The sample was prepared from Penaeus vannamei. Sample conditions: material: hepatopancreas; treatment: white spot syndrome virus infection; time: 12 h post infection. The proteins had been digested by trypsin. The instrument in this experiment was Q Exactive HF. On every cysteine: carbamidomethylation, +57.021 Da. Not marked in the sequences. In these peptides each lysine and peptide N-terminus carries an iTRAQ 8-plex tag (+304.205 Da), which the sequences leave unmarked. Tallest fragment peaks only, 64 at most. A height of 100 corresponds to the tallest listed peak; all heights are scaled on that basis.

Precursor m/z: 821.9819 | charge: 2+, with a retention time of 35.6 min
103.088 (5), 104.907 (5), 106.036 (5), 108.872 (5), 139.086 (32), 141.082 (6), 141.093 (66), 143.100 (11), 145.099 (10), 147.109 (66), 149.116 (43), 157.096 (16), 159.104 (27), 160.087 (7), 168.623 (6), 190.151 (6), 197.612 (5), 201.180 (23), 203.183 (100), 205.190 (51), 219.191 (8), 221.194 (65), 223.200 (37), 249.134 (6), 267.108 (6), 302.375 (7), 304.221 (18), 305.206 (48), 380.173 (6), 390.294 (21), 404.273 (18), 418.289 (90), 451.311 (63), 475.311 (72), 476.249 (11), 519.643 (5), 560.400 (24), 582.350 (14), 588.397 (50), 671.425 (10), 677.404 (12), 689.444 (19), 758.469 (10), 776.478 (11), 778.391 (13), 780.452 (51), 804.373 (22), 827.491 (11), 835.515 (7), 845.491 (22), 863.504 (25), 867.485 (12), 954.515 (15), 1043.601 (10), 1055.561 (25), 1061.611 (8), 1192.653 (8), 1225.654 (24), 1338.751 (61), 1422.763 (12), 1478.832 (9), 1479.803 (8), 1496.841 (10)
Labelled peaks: 451.311 y1 +K, 582.350 y2 +M, 780.452 y4 +PT, 867.485 y5 +S, 954.515 y6 +S, 1055.561 y7 +T, 1225.654 y9 +GI, 418.289 b1 +L, 475.311 b2 +G, 588.397 b3 +I, 689.444 b4 +T, 776.478 b5 +S, 863.504 b6 +S, 1061.611 b8 +PT, 1192.653 b9 +M, 671.425 b4-H2O, 758.469 b5-H2O, 845.491 b6-H2O, 1043.601 b8-H2O, 390.294 a1, 560.400 a3, 835.515 a6
Top hit: LGITSSPTMK (firm)
PTMs: only the fixed ones
Elemental formula: C58[13C]14H127N17[15N]2O21S
Calculated monoisotopic mass: 1641.9585 Da
Intensity explained: 40%
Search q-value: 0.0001
Order taken from the database: P7-T8